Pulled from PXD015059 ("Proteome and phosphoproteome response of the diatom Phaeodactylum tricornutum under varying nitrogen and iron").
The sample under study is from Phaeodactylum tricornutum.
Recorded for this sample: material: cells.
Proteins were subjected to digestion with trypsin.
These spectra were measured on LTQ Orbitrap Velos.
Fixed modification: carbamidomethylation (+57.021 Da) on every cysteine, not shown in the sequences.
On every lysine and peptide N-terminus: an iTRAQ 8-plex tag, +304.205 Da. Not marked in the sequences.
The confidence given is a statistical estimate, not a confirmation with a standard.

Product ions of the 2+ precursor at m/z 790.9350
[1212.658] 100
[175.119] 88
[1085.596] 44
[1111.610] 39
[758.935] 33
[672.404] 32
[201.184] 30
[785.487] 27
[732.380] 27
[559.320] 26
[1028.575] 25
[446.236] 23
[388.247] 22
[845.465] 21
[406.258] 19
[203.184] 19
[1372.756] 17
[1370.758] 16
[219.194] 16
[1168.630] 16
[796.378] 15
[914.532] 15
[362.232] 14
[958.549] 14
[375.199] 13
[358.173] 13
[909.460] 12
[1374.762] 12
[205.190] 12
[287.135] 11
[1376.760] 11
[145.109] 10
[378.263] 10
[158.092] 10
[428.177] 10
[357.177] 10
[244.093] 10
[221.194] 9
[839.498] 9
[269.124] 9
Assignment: TM[Oxidation]NEIILAAER
Assignment confidence: very strong, 99%
Alternatives: none close
Chemical formula: C60[13C]7H117N18[15N]O22S
Calculated monoisotopic mass: 1579.8546 Da
Precursor mass error: +0.5 ppm
Explained intensity: 56%
Cleavages seen: 9 of 10
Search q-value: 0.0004
Source protein: Pyruvate kinase (PTTT1_LOCUS31943, A0A8J9S9Q3)
Protein positions: 54-64
Organism: Phaeodactylum tricornutum
Assigned peaks: y1-NH3 = 158.092; y1 = 175.119; y2-NH3 = 287.135; int. NEI = 357.177; y3-NH3 = 358.173; y3 = 375.199; a1 = 378.263; b1 = 406.258; y4 = 446.236; y5 = 559.320; y6 = 672.404; b4-CH4SO = 732.380; precursor-CH4SO++ = 758.935; y7 = 785.487; b4 = 796.378; b5-CH4SO = 845.465; b5 = 909.460; y8 = 914.532; b6-CH4SO = 958.549; y9 = 1028.575; y10-CH4SO = 1111.610